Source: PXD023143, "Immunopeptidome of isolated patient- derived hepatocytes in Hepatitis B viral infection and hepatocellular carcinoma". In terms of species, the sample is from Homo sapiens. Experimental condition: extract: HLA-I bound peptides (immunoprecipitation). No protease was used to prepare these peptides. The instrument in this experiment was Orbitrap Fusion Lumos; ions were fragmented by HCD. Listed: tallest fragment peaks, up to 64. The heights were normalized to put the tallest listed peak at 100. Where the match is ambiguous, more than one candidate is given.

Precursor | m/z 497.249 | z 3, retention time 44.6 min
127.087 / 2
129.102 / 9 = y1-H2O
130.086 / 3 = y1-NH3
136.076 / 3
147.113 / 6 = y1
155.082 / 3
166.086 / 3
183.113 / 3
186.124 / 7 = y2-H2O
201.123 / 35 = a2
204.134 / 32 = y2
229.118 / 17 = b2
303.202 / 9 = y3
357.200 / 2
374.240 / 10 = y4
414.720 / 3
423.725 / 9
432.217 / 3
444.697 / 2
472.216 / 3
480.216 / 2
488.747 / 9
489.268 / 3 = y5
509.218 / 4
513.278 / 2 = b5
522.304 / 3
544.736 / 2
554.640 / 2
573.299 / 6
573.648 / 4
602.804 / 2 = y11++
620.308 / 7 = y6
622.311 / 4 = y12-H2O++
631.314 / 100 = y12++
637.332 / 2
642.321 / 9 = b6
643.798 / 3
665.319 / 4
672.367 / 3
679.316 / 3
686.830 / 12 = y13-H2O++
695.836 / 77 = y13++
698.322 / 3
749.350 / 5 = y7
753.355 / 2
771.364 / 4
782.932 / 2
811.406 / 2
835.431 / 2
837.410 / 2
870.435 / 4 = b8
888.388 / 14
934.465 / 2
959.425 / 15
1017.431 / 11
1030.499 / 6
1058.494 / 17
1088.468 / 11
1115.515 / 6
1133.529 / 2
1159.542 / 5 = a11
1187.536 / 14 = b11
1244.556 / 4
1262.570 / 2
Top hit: VEGAREVEMDAVGK
Probability correct: 0.99
Modifications: none | Theoretical neutral mass: 1488.7242 Da | Bonds covered: 12 of 13 | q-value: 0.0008 | From protein: Carbamoyl-phosphate synthase [ammonia], mitochondrial (CPS1, P31327) | Location: 1170-1183 | Measured neutral mass: 1488.725 Da | Order not shown by the fragments: A4-R5